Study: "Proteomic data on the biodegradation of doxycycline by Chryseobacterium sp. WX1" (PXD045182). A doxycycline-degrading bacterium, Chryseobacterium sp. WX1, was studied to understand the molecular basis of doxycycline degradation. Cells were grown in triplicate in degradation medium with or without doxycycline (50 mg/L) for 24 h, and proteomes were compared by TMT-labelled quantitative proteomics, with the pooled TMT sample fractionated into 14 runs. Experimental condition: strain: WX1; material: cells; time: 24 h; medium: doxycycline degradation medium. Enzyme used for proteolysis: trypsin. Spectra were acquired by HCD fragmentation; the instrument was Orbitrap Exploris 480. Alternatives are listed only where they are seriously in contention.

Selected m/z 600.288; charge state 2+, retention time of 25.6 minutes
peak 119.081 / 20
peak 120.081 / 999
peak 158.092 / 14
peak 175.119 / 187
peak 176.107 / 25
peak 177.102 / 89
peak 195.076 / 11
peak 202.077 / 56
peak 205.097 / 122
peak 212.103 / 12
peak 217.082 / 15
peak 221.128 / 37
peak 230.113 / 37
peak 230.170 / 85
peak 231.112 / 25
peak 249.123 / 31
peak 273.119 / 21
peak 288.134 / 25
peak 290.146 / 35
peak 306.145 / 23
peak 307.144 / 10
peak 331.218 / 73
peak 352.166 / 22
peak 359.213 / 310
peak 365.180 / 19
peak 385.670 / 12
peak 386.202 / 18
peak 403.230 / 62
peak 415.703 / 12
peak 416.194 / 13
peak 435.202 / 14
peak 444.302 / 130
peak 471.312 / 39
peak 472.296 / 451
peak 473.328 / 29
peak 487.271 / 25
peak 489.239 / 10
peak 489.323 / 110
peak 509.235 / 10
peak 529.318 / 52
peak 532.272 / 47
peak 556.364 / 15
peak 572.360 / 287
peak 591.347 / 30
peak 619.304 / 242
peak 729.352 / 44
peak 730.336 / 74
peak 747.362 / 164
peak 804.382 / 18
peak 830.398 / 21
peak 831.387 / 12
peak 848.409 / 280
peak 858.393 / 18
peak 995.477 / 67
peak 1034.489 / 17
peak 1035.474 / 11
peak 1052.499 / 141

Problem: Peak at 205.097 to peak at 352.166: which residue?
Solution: For a gap of 147.069, the match is phenylalanine (F), with residue mass 147.068.

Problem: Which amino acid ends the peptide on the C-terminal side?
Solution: Arginine (R).

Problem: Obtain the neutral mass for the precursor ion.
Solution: Result 1198.561 Da; calc: (m/z − 1.00728) × 2.

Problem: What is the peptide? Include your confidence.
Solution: FGFTQSELDR (prob. 99%)

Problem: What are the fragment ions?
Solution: imm(F) (120.081); y1-NH3 (158.092); y1 (175.119); a2 (177.102); b2 (205.097); int TQ-H2O (212.103); int SE (217.082); int FT-CO (221.128); int TQ (230.113); int FT-H2O (231.112); int FT (249.123); y2-NH3 (273.119); int GFT-H2O (288.134); y2 (290.146); int GFT (306.145); b3 (352.166); y6-H2O^2 (365.180); y3-NH3 (386.202); y3 (403.230); y7-H2O^2 (415.703); y7-NH3^2 (416.194); b4-H2O (435.202); y8-H2O^2 (489.239); y4 (532.272); y5 (619.304); y6-H2O (729.352); y6-NH3 (730.336); y6 (747.362); y7-H2O (830.398); y7-NH3 (831.387); y7 (848.409); y8 (995.477); y9-H2O (1034.489); y9-NH3 (1035.474); y9 (1052.499)